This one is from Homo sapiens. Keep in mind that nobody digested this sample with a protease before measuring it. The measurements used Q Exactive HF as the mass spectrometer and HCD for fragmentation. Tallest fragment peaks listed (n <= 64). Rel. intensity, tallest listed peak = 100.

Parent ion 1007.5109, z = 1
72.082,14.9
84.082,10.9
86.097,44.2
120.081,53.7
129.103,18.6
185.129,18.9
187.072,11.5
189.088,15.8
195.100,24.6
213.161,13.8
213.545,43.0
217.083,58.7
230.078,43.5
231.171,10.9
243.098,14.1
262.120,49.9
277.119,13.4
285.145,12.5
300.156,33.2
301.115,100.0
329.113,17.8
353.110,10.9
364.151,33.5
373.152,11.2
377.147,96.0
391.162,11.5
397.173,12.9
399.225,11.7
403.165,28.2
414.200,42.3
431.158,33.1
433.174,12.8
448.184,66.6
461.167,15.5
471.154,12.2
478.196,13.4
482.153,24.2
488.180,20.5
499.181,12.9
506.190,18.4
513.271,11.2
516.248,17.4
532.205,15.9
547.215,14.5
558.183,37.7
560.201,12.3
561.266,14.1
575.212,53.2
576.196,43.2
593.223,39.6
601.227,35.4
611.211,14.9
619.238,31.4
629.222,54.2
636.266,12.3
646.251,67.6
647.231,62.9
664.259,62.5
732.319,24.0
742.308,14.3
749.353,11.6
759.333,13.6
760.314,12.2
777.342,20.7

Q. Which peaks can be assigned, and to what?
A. 231.171 is y2 +VI, 217.083 is b2 +SE, 364.151 is b3 +F, 478.196 is b4 +N, 593.223 is b5 +D, 664.259 is b6 +A, 777.342 is b7 +I, 213.161 is y2-H2O, 461.167 is b4-NH3, 575.212 is b5-H2O, 576.196 is b5-NH3, 646.251 is b6-H2O, 647.231 is b6-NH3, 759.333 is b7-H2O, 760.314 is b7-NH3, 189.088 is a2, 636.266 is a6, 749.353 is a7, 300.156 is int. DAI, 301.115 is int. NDA, 373.152 is int. EFN-H2O, 377.147 is int. FND, 391.162 is int. EFN, 399.225 is int. DAIV, 414.200 is int. NDAI, 448.184 is int. FNDA, 506.190 is int. EFND, 72.082 is V immonium, 86.097 is L/I immonium, 120.081 is F immonium

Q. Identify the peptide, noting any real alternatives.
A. SEFNDAIVI (high, 99%)

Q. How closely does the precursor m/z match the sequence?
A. The deviation from the calculated m/z of 1007.5044 is +6.4 ppm.

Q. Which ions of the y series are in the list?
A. y2.

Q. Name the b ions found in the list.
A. b2, b3, b4, b5, b6 and b7.